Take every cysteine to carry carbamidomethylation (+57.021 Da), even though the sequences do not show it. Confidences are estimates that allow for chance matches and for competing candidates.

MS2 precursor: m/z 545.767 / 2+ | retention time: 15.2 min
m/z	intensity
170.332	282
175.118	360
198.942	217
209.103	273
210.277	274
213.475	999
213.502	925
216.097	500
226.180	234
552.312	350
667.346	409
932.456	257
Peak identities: {"175.118": "y1 +R", "552.312": "y4 +TYL", "667.346": "y5 +D", "932.456": "y8 +GAH", "216.097": "b3 +SAG"}
Assignment: SAGAHDTYLR (99%)
Formula: C46H71N15O16 | Theoretical neutral mass: 1089.5203 Da | Share of listed intensity explained: 37% | Backbone bonds with an ion: 5 of 9 | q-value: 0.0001

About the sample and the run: The sample under study is from Mycobacterium tuberculosis. Recorded for this sample: material: cells; medium: Middlebrook 7H9 with OADC; extract: whole-cell lysate, in-gel trypsin digest. enzyme=trypsin. MS/MS acquired on Q Exactive.